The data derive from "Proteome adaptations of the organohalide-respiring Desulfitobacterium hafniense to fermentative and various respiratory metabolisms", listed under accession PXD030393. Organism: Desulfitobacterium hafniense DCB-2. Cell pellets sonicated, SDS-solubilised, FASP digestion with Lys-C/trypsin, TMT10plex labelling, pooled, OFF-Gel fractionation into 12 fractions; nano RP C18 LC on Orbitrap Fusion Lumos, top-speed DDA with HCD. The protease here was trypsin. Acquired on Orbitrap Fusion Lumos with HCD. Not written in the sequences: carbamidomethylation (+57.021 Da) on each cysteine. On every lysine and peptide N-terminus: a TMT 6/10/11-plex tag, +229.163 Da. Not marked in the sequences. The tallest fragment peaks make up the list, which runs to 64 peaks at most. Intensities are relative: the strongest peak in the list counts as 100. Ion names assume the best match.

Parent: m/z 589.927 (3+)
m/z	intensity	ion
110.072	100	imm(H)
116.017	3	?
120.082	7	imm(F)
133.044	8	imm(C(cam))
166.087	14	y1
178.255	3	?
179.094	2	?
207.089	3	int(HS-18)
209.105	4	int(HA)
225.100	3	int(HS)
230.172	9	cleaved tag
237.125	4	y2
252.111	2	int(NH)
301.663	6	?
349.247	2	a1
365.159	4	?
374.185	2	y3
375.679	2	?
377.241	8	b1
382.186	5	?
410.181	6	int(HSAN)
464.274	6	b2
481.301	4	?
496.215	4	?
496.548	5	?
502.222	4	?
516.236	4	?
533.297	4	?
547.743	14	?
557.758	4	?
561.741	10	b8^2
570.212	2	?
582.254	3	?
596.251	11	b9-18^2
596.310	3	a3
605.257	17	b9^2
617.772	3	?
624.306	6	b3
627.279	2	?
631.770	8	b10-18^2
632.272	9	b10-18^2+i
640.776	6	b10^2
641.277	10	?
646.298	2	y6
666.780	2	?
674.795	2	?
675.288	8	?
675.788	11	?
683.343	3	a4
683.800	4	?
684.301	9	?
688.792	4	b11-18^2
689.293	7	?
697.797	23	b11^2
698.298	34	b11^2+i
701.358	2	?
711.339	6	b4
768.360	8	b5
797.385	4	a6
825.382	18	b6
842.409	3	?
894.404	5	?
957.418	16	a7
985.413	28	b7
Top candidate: FSCSGGCHSANHAF - near certain
Mods: only the fixed ones; Matched intensity: 73%; Bonds covered: 13 of 13; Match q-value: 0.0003; Protein match: Radical SAM domain protein (Dhaf_4919, B8G0H7); Protein positions: 433-446; Protein's organism: Desulfitobacterium hafniense; Termini: one end was not made by the enzyme; Order not shown by the fragments: none